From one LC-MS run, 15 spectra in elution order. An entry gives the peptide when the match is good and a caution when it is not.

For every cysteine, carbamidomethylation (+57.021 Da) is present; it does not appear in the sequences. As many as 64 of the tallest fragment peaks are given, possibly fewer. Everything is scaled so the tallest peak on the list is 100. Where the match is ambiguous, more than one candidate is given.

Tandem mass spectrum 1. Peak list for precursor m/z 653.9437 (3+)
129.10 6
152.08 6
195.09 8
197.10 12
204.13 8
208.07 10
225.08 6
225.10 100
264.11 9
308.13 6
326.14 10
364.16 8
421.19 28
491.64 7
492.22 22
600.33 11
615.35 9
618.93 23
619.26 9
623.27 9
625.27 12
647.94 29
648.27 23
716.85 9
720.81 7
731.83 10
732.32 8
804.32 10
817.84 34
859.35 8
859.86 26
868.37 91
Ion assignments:
  225.10 b2
  868.37 y15++
  817.84 y14++
  647.94 precursor-H2O+++
  421.19 y4
  859.86 y15-NH3++
  648.27 precursor-NH3+++
  492.22 y5
  197.10 a2
  326.14 b3
  364.16 y3
  204.13 y2
  308.13 b3-H2O
  129.10 y1-H2O
Putative peptide: SHTGDRPYQCEHAGCGK
How sure: strong
Other candidates: none
Modified residues: only the fixed ones

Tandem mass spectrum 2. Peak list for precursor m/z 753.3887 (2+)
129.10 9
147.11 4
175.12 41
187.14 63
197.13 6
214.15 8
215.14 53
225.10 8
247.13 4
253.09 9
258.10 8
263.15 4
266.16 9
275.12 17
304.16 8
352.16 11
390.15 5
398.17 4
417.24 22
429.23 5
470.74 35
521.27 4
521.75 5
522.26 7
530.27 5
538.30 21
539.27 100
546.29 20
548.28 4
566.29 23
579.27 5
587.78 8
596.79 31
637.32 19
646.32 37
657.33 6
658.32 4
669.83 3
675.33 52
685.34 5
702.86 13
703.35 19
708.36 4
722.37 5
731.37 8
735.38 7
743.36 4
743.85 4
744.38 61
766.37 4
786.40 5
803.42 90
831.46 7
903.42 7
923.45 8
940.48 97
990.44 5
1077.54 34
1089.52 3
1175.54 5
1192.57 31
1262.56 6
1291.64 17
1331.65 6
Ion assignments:
  539.27 y8++
  940.48 y7
  803.42 y6
  187.14 a2
  744.38 precursor-H2O++
  215.14 b2
  675.33 y5
  175.12 y1
  646.32 y10++
  470.74 y7++
  1077.54 y8
  596.79 y9++
  1192.57 y9
  566.29 b5
  417.24 y3
  538.30 a5
  546.29 y4
  703.35 b6
  637.32 y10-H2O++
  275.12 int(HH)
  1291.64 y10
  702.86 y11++
  352.16 int(VDH)
  266.16 int(HK)
  253.09 int(DH)
  587.78 y9-H2O++
  225.10 int(DH-CO)
  923.45 y7-NH3
  304.16 y2
  197.13 b2-H2O
  1331.65 b11
  530.27 y8-H2O++
  685.34 b6-H2O
  429.23 b4
  1175.54 y9-NH3
  390.15 int(DHH)
  786.40 y6-NH3
  247.13 int(HH-CO)
  548.28 b5-H2O
  1089.52 b9
Putative peptide: TLVDHHKEELER
How sure: very strong
Other candidates: none
Modified residues: none

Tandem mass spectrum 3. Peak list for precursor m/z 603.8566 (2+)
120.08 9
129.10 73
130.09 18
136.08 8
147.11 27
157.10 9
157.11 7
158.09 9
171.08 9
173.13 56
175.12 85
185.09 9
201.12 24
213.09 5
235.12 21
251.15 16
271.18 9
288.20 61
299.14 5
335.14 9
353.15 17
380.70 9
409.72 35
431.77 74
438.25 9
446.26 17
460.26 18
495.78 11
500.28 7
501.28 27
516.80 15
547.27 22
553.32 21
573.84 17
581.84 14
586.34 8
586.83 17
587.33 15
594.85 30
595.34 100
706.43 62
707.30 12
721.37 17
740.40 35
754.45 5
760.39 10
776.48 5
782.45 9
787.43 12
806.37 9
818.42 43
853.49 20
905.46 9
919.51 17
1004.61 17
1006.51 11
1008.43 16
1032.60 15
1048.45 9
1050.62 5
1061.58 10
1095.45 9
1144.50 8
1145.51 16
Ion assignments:
  595.34 precursor-NH3++
  175.12 y1
  431.77 y7++
  706.43 y6
  288.20 y2
  594.85 precursor-H2O++
  501.28 b4
  460.26 b8++
  919.51 b8
  251.15 int(LH)
  1032.60 b9
  516.80 b9++
  1061.58 y9-NH3
  158.09 y1-NH3
  271.18 y2-NH3
  782.45 b7
  157.11 y1-H2O
  754.45 a7
Putative peptide: KTDRPALHLR
How sure: strong
Other candidates: none
Modified residues: none

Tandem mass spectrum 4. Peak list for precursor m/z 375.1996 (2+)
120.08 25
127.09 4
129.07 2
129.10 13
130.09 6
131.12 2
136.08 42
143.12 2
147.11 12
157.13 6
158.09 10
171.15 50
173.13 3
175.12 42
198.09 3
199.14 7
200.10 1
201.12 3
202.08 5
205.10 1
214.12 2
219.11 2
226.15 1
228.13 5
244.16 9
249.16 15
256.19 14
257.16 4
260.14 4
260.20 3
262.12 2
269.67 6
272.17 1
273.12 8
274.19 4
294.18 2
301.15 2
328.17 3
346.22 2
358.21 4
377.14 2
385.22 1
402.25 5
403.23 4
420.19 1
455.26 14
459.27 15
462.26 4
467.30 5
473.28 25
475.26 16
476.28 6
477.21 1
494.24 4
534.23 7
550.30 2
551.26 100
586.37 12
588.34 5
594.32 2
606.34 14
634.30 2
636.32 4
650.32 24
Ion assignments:
  551.26 y5
  171.15 a2
  175.12 y1
  120.08 Imm-F
  650.32 y6
  158.09 y1-NH3
  273.12 y2-NH3
  534.23 y5-NH3
  199.14 b2
  494.24 y4
  262.12 int(GGF)
  214.12 int(VGG)
  377.14 int(GGFD)
  420.19 y3-NH3
  477.21 y4-NH3
  205.10 int(GF)
Putative peptide: VVGGFDR
How sure: very strong
Other candidates: none
Modified residues: none

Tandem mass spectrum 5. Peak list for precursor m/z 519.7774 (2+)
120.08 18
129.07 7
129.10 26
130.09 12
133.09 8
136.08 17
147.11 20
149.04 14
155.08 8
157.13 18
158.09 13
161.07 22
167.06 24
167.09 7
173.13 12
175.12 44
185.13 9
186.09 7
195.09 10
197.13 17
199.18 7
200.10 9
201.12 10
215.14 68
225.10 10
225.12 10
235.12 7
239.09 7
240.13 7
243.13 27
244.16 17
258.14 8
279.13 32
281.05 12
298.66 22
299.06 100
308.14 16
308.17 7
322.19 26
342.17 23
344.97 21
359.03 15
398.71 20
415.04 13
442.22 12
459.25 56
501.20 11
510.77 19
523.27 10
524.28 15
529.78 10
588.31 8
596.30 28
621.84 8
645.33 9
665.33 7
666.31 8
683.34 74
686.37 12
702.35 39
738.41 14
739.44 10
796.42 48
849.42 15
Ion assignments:
  683.34 y5
  215.14 a2
  459.25 y3
  796.42 y6
  175.12 y1
  596.30 y4
  243.13 b2
  322.19 y2
  342.17 y5++
  298.66 y4++
  398.71 y6++
  510.77 precursor-H2O++
  120.08 Imm-F
  158.09 y1-NH3
  442.22 y3-NH3
  173.13 int(LS-CO)
  225.12 b2-H2O
  201.12 int(LS)
  225.10 int(SH)
  666.31 y5-NH3
  665.33 y5-H2O
Putative peptide: ELLSHHFR
How sure: very strong
Other candidates: none
Modified residues: none

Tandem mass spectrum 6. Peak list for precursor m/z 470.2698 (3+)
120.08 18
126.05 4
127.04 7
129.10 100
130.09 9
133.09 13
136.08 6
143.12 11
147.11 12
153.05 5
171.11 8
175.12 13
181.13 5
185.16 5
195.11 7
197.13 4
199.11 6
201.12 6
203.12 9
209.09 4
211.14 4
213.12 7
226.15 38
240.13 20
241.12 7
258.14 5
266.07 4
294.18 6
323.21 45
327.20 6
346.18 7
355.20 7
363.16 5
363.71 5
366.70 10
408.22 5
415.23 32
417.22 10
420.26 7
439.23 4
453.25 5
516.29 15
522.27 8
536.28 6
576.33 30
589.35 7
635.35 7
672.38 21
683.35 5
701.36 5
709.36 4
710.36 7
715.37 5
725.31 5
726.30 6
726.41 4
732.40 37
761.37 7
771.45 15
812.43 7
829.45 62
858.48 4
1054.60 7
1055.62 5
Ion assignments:
  129.10 y1-H2O
  829.45 y7
  323.21 int(PPK)
  732.40 y6
  415.23 y7++
  576.33 y10++
  240.13 b2-H2O
  120.08 Imm-F
  147.11 y1
  366.70 y6++
  130.09 y1-NH3
  522.27 y4
  635.35 y5
  241.12 b2-NH3
  355.20 b3
  812.43 y7-NH3
  420.26 int(PPKP)
  1054.60 y9
  327.20 a3
  536.28 int(PPLNN)
  294.18 y2
  683.35 int(PPLNNF)
  715.37 y6-NH3
  408.22 y3
  258.14 b2
  439.23 int(PLNN)
Putative peptide: KEPPKPPLNNFK
How sure: very strong
Other candidates: none
Modified residues: none

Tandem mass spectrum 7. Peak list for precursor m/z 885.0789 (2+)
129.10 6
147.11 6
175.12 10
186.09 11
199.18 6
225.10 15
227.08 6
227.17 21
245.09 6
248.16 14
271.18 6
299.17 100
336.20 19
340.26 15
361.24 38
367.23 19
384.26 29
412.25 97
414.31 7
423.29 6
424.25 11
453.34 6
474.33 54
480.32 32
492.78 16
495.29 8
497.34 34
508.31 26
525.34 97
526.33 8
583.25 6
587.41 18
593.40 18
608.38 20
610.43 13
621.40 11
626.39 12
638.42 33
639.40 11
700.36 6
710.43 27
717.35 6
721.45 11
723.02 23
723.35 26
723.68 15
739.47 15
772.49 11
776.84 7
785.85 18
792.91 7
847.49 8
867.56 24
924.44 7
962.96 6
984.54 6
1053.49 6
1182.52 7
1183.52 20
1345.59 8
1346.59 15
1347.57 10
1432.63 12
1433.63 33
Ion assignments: none made
Putative peptide: unknown
Seems to contain ions of: VVHSYEELEENYTR (2+), giving y1 175.12, b3 336.20, y7 924.44, y8 1053.49, y9 1182.52, y10 1345.59, y11 1432.63

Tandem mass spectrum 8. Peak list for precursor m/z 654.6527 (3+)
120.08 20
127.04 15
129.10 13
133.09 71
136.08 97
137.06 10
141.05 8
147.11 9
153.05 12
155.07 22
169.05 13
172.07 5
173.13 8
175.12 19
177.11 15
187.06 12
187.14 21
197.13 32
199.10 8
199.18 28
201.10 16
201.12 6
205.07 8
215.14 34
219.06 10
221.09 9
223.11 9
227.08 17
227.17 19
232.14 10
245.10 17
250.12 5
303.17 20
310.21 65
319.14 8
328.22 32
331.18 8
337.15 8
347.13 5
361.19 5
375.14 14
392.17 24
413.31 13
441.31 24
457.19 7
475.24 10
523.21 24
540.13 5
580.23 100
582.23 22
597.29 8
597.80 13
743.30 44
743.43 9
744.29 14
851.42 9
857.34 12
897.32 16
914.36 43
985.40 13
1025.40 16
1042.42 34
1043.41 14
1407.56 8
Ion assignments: none made
Putative peptide: unassigned

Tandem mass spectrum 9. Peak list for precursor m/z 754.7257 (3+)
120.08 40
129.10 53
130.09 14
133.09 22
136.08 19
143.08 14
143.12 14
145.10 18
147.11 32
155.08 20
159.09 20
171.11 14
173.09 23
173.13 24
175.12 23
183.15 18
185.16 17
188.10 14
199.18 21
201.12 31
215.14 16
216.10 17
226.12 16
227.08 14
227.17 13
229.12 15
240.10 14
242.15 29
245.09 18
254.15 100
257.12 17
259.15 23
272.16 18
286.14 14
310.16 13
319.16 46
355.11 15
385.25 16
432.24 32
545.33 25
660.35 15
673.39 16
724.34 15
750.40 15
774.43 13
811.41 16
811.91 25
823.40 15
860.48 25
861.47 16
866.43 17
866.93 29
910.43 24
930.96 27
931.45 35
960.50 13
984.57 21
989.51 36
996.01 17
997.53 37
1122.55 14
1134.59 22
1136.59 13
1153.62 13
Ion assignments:
  254.15 b3-H2O
  129.10 y1-H2O
  319.16 y3
  997.53 y9
  931.45 y16-NH3++ iso1
  147.11 y1
  432.24 y4
  201.12 int(TV)
  866.93 y15-NH3++
  242.15 int(LQ)
  930.96 y16-NH3++
  545.33 y5
  860.48 y8
  173.13 int(TV-CO)
  173.09 b2
  1134.59 y10
  199.18 int(LL-CO)
  155.08 b2-H2O
  159.09 Imm-W
  145.10 a2
  272.16 b3
  996.01 y17++
  257.12 int(QQ)
  866.43 y15-H2O++
  811.41 y14++
  385.25 b4
  660.35 y6
  229.12 int(DL)
  130.09 y1-NH3
  143.12 int(LG-CO)
  286.14 int(LGD)
  171.11 int(LG)
  227.17 int(LL)
Putative peptide: ATVLQQLGWMHHTVDLLGDK
How sure: very strong
Other candidates: none
Modified residues: none

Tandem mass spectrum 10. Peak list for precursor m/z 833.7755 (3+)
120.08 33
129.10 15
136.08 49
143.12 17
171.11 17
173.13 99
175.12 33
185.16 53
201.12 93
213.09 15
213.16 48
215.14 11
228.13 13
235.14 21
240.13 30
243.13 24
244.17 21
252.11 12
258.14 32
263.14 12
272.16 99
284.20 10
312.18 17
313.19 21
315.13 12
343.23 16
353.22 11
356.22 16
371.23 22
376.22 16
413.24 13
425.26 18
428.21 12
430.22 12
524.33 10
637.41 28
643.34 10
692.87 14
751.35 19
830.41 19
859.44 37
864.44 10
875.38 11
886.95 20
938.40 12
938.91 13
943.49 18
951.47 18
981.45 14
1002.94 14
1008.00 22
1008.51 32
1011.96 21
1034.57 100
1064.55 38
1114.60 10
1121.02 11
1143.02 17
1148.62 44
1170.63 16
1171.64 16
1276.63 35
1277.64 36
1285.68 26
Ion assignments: none made
Putative peptide: no reliable match

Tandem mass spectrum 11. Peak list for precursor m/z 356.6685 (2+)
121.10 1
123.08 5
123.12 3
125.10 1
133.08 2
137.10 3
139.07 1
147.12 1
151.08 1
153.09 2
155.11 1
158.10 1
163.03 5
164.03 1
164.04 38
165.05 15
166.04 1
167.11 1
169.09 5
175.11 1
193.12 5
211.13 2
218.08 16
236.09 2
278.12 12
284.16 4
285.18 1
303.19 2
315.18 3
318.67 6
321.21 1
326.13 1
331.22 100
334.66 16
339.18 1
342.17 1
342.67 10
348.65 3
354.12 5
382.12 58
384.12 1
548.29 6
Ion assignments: none made
Putative peptide: not identified

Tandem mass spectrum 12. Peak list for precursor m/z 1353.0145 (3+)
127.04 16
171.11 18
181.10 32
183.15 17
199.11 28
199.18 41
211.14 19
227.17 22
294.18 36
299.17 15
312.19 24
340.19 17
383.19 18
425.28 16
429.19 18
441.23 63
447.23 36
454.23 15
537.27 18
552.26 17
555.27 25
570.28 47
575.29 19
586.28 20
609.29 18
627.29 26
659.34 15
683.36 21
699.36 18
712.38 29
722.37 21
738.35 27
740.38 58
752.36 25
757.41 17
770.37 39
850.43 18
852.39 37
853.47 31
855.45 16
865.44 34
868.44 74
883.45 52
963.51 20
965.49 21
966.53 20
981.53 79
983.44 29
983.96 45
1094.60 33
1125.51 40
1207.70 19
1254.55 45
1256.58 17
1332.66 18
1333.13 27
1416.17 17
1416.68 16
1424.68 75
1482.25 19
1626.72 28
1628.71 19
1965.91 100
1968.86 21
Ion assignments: none made
Putative peptide: none found

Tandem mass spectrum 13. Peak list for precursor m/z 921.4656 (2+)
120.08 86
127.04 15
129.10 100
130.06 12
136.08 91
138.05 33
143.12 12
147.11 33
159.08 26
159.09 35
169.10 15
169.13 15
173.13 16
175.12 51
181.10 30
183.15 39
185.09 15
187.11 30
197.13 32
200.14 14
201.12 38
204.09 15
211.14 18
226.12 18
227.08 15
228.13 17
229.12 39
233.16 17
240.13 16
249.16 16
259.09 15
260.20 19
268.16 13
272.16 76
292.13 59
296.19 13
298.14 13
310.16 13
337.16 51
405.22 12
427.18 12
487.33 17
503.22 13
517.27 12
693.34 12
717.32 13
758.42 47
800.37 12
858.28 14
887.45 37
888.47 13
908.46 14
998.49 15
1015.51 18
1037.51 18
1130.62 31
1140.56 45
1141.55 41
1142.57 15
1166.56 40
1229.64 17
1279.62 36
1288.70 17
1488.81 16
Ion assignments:
  129.10 y1-H2O
  136.08 Imm-Y
  272.16 b3
  1166.56 y9
  1279.62 y10
  147.11 y1
  159.08 b2
  260.20 y2
  1037.51 y8
  487.33 y4
  908.46 y7
  405.22 int(IYQ)
Putative peptide: SAIYQLEEEYENLLK
How sure: strong
Other candidates: none
Modified residues: none

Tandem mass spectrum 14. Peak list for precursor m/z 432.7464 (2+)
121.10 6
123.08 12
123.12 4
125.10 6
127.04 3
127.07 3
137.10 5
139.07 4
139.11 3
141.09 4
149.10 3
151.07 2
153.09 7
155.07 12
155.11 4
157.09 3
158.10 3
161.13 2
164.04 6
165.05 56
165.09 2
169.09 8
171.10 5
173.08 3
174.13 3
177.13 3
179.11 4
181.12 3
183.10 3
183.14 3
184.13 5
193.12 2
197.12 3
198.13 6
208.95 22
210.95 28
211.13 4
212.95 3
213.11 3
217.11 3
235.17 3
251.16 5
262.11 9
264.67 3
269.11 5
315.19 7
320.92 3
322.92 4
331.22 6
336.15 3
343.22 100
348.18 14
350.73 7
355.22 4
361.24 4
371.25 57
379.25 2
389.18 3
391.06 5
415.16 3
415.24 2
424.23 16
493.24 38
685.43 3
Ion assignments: none made
Putative peptide: unidentified

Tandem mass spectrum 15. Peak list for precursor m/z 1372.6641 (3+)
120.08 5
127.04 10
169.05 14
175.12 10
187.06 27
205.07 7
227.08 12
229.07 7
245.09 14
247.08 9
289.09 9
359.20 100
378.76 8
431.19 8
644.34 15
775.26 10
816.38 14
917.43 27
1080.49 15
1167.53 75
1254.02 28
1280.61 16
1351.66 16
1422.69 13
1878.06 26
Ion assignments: none made
Putative peptide: not identified

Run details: Organism(s): Homo sapiens. Sample details: strain: Flp-In 293 T-REx; material: cells; genotype: BirA*-GR3KR SUMOylation-deficient glucocorticoid receptor (K277,293,703R), tetracycline-inducible; treatment: dexamethasone; time: 6 h; extract: Strep-Tactin biotin pull-down. The peptides result from digestion with trypsin. The instrument in this experiment was LTQ Orbitrap Elite; ions were fragmented by HCD.